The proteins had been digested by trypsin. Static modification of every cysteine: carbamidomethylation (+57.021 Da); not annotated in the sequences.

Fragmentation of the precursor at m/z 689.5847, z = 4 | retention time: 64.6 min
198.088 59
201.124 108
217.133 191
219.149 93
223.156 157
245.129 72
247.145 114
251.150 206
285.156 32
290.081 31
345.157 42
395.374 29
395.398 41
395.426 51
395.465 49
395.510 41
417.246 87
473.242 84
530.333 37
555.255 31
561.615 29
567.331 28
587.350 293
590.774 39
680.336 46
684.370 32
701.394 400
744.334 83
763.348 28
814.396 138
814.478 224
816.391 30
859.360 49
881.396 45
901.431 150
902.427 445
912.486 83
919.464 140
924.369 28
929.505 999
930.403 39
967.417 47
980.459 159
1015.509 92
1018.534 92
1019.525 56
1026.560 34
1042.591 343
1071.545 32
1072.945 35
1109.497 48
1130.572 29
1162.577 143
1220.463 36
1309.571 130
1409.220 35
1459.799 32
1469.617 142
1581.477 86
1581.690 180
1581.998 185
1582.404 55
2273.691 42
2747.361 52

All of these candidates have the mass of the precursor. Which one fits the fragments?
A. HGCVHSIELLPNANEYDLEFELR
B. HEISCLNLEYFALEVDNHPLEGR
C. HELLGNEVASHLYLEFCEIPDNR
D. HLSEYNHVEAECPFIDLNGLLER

Pick D, HLSEYNHVEAECPFIDLNGLLER. Count of matched b and y ions: 1 for A, 0 for B, 1 for C and 16 for D.

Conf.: firm, 99%
Peak labels:
929.505 → y8
701.394 → y6
1042.591 → y9
587.350 → y5
814.478 → y7
251.150 → b2
217.133 → internal PF-CO
980.459 → b8
223.156 → a2
1469.617 → b12
1309.571 → b11
201.124 → internal LS
417.246 → y3
473.242 → internal PFID
912.486 → y8-NH3
744.334 → b6
245.129 → internal PF
1109.497 → b9
881.396 → b7
590.774 → b10 2+
530.333 → y4
684.370 → y6-NH3
285.156 → internal LNG
290.081 → internal EC
555.255 → b9 2+